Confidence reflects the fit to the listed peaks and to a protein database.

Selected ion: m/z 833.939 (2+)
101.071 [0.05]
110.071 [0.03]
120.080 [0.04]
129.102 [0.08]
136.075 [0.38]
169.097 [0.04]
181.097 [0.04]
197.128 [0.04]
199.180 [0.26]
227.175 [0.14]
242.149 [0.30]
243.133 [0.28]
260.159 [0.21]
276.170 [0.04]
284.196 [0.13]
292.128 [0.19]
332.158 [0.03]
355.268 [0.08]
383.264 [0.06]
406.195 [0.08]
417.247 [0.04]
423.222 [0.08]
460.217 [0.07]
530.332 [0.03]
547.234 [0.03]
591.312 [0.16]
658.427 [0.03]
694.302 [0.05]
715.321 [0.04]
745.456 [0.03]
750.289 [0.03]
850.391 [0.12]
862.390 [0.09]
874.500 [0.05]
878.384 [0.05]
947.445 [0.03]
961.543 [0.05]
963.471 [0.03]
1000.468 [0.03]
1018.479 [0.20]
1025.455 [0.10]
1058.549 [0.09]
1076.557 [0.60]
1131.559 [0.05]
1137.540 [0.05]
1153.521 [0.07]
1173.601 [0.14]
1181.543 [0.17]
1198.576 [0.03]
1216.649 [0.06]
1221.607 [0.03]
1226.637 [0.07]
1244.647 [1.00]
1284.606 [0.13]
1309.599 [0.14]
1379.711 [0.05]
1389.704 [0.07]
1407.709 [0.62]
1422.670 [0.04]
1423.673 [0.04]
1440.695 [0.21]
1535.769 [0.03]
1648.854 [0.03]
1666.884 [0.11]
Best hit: IIGVFKSESDPAYQL, 0.99
Modified residues: none
Molecular formula: C77H119N17O24
Bond coverage: 12 of 14
Protein's organism: Bos taurus
Residues the ladder does not order: S9-D10
Annotated peaks: y2 260.16 | y3 423.22 | y5 591.31 | y10 1137.54 | y11 1284.61 | y13 1440.70 | b2 227.18 | b3 284.20 | b4 383.26 | b5 530.33 | b6 658.43 | b7 745.46 | b8 874.50 | b10 1076.56 | b11 1173.60 | b12 1244.65 | b13 1407.71 | b14 1535.77 | y2-H2O 242.15 | y2-NH3 243.13 | y3-NH3 406.20 | y13-NH3 1423.67 | b10-H2O 1058.55 | b12-H2O 1226.64 | b13-H2O 1389.70 | a2 199.18 | a4 355.27 | a12 1216.65 | a13 1379.71 | PA internal 169.10 | FK internal 276.17 | YQ internal 292.13 | PAY internal 332.16 | IGVF internal 417.25 | PAYQ internal 460.22 | Imm-Q 101.07 | Imm-F 120.08 | Imm-Y 136.08

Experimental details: Species of origin: Bos taurus. There was no protease digestion in this experiment.